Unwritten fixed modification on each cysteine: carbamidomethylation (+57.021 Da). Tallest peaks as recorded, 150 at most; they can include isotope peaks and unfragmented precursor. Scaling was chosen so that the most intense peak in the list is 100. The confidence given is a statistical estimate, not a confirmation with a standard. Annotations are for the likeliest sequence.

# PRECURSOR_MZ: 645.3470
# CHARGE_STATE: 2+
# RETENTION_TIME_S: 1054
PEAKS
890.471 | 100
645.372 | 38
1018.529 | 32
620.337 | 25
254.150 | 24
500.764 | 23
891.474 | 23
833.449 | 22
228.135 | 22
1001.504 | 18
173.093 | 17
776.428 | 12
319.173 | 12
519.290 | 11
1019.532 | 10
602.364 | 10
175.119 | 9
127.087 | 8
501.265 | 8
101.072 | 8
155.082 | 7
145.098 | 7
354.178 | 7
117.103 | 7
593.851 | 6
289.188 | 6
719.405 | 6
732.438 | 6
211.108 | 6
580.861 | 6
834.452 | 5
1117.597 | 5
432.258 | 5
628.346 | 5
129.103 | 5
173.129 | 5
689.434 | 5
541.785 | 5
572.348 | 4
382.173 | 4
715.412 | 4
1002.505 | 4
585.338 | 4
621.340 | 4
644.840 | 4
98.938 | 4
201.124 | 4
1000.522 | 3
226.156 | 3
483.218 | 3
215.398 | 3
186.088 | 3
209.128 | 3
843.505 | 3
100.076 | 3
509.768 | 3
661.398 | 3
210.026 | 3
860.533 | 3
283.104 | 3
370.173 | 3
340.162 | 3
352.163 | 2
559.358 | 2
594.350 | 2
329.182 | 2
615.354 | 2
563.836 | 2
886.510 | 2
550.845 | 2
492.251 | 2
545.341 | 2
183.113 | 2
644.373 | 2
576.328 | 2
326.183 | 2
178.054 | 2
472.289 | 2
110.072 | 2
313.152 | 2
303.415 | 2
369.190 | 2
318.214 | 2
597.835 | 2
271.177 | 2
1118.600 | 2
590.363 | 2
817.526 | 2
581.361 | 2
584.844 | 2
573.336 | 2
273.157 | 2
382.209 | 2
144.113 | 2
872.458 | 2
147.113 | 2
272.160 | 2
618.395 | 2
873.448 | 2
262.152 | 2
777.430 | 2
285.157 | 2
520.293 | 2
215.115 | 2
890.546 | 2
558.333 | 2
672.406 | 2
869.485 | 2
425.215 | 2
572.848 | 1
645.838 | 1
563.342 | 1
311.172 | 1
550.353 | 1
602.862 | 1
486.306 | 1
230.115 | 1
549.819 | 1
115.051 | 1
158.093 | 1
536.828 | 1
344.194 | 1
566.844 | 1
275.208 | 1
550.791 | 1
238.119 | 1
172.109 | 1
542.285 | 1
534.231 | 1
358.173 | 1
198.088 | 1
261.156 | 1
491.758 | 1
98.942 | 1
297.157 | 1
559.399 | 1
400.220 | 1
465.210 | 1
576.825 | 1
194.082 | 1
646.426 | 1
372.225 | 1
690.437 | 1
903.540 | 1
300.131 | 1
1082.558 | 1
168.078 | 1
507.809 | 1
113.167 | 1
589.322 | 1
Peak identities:
175.119 y1
262.152 y2
319.173 y3
432.258 y4
519.290 y5
620.337 y6
719.405 y7
776.428 y8
833.449 y9
890.471 y10
1018.529 y11
509.768 y11(2+)
1117.597 y12
173.093 b2
272.160 b3
400.220 b4
158.093 y1-NH3
872.458 y10-H2O
873.448 y10-NH3
1000.522 y11-H2O
1001.504 y11-NH3
500.764 y11-H2O(2+)
550.791 y12-NH3(2+)
155.082 b2-H2O
254.150 b3-H2O
382.209 b4-H2O
145.098 a2
372.225 a4
115.051 internal-GG
173.129 internal-TV-CO
183.113 internal-TV-H2O
186.088 internal-QG
201.124 internal-TV
228.135 internal-VQ
285.157 internal-VQG
300.131 internal-QGGG
311.172 internal-TVQ-H2O
329.182 internal-TVQ
101.072 imm. Q
501.265 y11-H2O(2+) M+1
520.293 y5 M+1
621.340 y6 M+1
777.430 y8 M+1
834.452 y9 M+1
891.474 y10 M+1
1002.505 y11-NH3 M+1
1019.532 y11 M+1
1118.600 y12 M+1
Suggested sequence: ATVQGGGVTSIGSR - 99%
Modifications: none
Elemental formula: C52H92N18O20
Monoisotopic mass: 1288.6735 Da
Share of listed intensity explained: 62%
Backbone bonds with an ion: 12 of 13
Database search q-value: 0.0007
Protein's organism: Candidatus Nitrospira
Order not shown by the fragments: A1-T2

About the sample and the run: Source species: Candidatus Nitrospira inopinata. The enzyme used for digestion was trypsin. Which instrument and fragmentation? Q Exactive HF and HCD.